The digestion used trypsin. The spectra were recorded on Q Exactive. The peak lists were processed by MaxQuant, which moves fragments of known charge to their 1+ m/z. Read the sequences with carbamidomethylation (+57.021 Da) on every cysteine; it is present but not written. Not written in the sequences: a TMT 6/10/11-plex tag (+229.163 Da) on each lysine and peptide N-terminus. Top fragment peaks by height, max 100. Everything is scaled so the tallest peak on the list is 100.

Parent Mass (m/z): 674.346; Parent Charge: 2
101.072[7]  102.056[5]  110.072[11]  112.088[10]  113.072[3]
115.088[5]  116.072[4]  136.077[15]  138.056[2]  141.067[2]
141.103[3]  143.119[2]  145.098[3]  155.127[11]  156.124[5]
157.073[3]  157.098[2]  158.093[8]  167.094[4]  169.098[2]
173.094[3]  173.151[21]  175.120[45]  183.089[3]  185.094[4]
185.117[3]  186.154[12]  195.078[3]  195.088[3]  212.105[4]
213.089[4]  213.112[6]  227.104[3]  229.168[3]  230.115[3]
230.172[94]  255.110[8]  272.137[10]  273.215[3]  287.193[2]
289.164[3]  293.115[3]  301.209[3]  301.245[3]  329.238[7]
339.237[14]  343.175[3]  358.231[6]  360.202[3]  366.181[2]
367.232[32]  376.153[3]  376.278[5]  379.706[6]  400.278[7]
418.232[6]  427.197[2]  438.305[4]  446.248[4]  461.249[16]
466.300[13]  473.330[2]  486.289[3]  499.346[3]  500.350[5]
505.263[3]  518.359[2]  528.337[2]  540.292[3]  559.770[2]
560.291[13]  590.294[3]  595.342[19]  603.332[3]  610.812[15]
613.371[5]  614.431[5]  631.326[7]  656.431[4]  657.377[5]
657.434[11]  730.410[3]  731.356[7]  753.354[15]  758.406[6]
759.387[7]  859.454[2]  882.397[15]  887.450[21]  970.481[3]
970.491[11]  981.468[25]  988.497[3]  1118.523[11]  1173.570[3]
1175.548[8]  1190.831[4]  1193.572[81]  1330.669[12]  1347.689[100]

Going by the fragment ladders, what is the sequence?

With a charge of 2+, the precursor at m/z 674.346 amounts to 1346.677 Da as a neutral molecule.

y series, read from the C-terminus, starting from water plus a proton (19.018):
y1 175.120: +156.102 = R
y2 289.164: +114.044 = N
y3 360.202: +71.038 = A
y4 461.249: +101.047 = T
y5 590.294: +129.045 = E
y6 753.354: +163.060 = Y
y7 882.397: +129.043 = E
y8 981.468: +99.071 = V
From the end of the y ladder to the whole peptide (MH+): 366.22 = H with the terminal +229.16

In the b series, reading runs from the N-terminus and begins at a proton (1.007):
b1 367.232: +366.225 = H with the terminal +229.16
b2 466.300: +99.068 = V
b3 595.342: +129.042 = E
b4 758.406: +163.064 = Y
b5 887.450: +129.044 = E
b6 988.497: +101.047 = T
b8 1173.570: +185.073 = a mass that would fit A + N, or G + Q
The gap from the last b ion to the whole peptide (MH+, less water) is 156.10, which corresponds to R

The spectrum matches HVEYETANR, whose calculated mass is 1346.678 Da.

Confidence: 0.99
Explained peaks: 102.056 [Imm-E]; 110.072 [Imm-H]; 112.088 [Imm-R-17]; 136.077 [Imm-Y]; 158.093 [y1-17]; 175.120 [y1]; 230.172 [tag ion]; 272.137 [y2-17]; 289.164 [y2]; 339.237 [a1]; 343.175 [y3-17]; 360.202 [y3]; 367.232 [b1]; 379.706 [b4(2+)]; 438.305 [a2]; 461.249 [y4]; 466.300 [b2]; 590.294 [y5]; 595.342 [b3]; 730.410 [a4]; 753.354 [y6]; 758.406 [b4]; 859.454 [a5]; 882.397 [y7]; 887.450 [b5]; 970.481 [b6-18]; 981.468 [y8]; 988.497 [b6]; 1173.570 [b8]; 1347.689 [parent]